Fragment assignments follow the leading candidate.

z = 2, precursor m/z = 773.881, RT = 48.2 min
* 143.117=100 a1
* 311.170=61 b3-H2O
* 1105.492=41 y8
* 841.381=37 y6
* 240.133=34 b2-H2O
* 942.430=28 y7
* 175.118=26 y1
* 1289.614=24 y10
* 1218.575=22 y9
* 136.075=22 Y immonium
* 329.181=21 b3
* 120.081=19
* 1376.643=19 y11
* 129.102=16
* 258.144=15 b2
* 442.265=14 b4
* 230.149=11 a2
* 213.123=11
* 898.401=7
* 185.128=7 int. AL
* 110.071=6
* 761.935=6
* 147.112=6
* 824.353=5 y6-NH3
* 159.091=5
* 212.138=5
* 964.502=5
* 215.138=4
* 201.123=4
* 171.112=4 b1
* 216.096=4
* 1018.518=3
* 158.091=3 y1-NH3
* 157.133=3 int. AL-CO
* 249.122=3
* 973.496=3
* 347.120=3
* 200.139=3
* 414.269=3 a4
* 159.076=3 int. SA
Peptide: [Carbamidomethyl]-ISALYTPYNYER
Probability: 0.85
Lower-ranked matches: n/a
Modified residues: carbamidomethylation on the N-terminus; Share of listed intensity explained: 82%; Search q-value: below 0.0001; Species: Phaeodactylum tricornutum

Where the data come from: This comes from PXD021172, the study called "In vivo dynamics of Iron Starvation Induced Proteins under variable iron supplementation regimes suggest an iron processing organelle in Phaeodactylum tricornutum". Material from Phaeodactylum tricornutum was analysed. Cells grown in Mf medium, then 3 days iron-deficient ± 1 µM Ga(III)-DFCH; sonication with digitonin, acetone precipitation, trypsin digestion, ZipTip desalting; nanoLC C18 50 cm, 2 h gradient, Q Exactive Plus, HCD Top20 DDA. Experimental condition: material: cells. The peptides come from proteins digested with trypsin. The instrument in this experiment was Q Exactive Plus.